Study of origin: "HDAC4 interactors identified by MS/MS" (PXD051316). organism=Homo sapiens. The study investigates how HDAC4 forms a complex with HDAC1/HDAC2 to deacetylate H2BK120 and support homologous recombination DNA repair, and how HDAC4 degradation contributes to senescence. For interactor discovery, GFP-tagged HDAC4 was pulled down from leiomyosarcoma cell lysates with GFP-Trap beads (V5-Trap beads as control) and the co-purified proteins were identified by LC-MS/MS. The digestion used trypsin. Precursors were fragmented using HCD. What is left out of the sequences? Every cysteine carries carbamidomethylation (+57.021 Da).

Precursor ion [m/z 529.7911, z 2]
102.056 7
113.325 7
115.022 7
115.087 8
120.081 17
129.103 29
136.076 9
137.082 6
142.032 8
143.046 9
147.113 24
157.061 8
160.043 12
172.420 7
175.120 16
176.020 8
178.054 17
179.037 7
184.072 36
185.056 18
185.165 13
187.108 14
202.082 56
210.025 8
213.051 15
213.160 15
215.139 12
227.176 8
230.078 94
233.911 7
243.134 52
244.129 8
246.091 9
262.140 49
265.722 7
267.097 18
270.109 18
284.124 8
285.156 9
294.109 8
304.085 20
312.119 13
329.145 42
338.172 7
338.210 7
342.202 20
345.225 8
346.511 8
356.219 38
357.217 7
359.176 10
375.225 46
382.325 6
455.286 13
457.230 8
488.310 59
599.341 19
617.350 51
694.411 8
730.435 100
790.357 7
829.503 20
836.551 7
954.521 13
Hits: {"NDVLELLDK": "confident"}
PTMs: none | Elemental formula: C46H79N11O17 | Cleavages seen: 7 of 8 | Taxon: Homo sapiens | Measured neutral mass: 1057.568 Da | Specificity: one end was not made by the enzyme
Explained peaks:
| m/z | ion |
|---|---|
| 102.056 | E immonium |
| 129.103 | y1-H2O |
| 147.113 | y1 |
| 185.165 | int. VL-CO |
| 202.082 | a2 |
| 213.051 | b2-NH3 |
| 213.160 | int. VL |
| 215.139 | int. LE-CO |
| 227.176 | int. LL |
| 230.078 | b2 |
| 243.134 | int. LE |
| 244.129 | y2-H2O |
| 262.140 | y2 |
| 312.119 | b3-NH3 |
| 329.145 | b3 |
| 338.210 | int. LEL-H2O |
| 342.202 | int. VLE |
| 356.219 | int. LEL |
| 357.217 | y3-H2O |
| 375.225 | y3 |
| 455.286 | int. VLEL |
| 457.230 | int. DVLE |
| 488.310 | y4 |
| 599.341 | y5-H2O |
| 617.350 | y5 |
| 730.435 | y6 |
| 829.503 | y7 |